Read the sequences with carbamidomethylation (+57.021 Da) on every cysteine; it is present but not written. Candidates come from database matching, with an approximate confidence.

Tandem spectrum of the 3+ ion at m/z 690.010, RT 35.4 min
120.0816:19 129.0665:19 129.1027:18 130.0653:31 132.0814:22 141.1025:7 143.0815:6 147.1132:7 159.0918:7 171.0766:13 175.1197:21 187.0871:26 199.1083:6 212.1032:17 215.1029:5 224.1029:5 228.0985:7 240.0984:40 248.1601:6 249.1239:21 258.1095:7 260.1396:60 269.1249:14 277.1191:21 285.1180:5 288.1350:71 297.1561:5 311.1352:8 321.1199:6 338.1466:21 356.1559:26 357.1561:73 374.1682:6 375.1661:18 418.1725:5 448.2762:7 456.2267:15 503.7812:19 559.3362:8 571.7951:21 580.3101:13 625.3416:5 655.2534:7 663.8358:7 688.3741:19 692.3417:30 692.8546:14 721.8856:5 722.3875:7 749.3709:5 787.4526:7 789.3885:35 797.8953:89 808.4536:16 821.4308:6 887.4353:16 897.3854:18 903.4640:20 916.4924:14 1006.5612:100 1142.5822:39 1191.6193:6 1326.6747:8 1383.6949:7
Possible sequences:
#1 TWSVPNGPSPEEVEQQKR [secure, 99%]
Explained intensity: 54% | Bond coverage: 12 of 17 | Species: Homo sapiens | Measured neutral mass: 2067.008 Da | Residues the ladder does not order: T1-W2, P8-S9, P10-E11, Q15-K17
Assignments:
120.0816 19 unknown
129.0665 19 unknown
129.1027 18 unknown
130.0653 31 unknown
132.0814 22 unknown
141.1025 7 unknown
143.0815 6 unknown
147.1132 7 unknown
159.0918 7 imm. W
171.0766 13 unknown
175.1197 21 y1
187.0871 26 unknown
199.1083 6 unknown
212.1032 17 int. PN
215.1029 5 unknown
224.1029 5 unknown
228.0985 7 unknown
240.0984 40 int. EQ-18
248.1601 6 unknown
249.1239 21 unknown
258.1095 7 int. EQ
260.1396 60 a2
269.1249 14 int. PNG
277.1191 21 unknown
285.1180 5 unknown
288.1350 71 b2
297.1561 5 unknown
311.1352 8 unknown
321.1199 6 unknown
338.1466 21 unknown
356.1559 26 int. NGPS
357.1561 73 b3-18
374.1682 6 unknown
375.1661 18 b3
418.1725 5 unknown
448.2762 7 unknown
456.2267 15 b4-18
503.7812 19 unknown
559.3362 8 y4
571.7951 21 y9^2
580.3101 13 unknown
625.3416 5 unknown
655.2534 7 unknown
663.8358 7 y11^2
688.3741 19 y5
692.3417 30 y12^2
692.8546 14 unknown
721.8856 5 unknown
722.3875 7 unknown
749.3709 5 y13^2
787.4526 7 y6
789.3885 35 y14-17^2
797.8953 89 y14^2
808.4536 16 unknown
821.4308 6 unknown
887.4353 16 unknown
897.3854 18 unknown
903.4640 20 unknown
916.4924 14 y7
1006.5612 100 unknown
1142.5822 39 y9
1191.6193 6 unknown
1326.6747 8 y11
1383.6949 7 y12

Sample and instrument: Species of origin: Homo sapiens. Fragmented by HCD.